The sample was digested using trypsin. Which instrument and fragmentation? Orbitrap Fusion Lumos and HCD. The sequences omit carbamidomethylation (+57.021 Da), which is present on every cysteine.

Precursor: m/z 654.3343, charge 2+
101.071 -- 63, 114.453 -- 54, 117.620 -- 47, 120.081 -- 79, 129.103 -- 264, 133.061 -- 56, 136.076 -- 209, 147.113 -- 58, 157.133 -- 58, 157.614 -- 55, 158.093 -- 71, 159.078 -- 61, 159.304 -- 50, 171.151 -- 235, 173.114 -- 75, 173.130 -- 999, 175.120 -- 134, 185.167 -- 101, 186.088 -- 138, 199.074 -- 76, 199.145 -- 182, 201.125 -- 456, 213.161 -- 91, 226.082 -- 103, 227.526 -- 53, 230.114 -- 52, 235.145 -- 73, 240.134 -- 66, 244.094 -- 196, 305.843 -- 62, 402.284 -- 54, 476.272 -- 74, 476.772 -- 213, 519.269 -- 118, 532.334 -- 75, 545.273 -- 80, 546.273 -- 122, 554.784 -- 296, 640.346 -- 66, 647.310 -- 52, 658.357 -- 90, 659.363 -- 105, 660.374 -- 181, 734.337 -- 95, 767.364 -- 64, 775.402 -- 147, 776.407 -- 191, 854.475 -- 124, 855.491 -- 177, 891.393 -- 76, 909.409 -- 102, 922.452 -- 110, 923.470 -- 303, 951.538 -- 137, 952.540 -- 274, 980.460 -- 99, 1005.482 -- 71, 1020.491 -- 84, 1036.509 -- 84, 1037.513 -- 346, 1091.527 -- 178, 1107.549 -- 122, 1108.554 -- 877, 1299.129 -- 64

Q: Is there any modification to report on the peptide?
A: No, none.

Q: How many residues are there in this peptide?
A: 11 residues long.

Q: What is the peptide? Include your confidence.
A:
  SIANFDEEVRK | 0.90

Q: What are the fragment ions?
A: 120.08 imm(F); 129.10 y1-H2O; 147.11 y1; 173.13 a2; 201.13 b2; 402.28 y3; 545.27 y9-H2O(2+); 660.37 y5; 775.40 y6; 1036.51 y8; 1107.55 y9

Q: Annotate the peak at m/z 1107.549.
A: The peak at m/z 1107.549 is y9: the last 9 residues (ANFDEEVRK), charge 1+.

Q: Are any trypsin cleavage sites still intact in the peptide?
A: Cleavage was missed after R10, for a total of 1.

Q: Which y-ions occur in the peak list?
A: y1, y3, y5, y6, y8 and y9.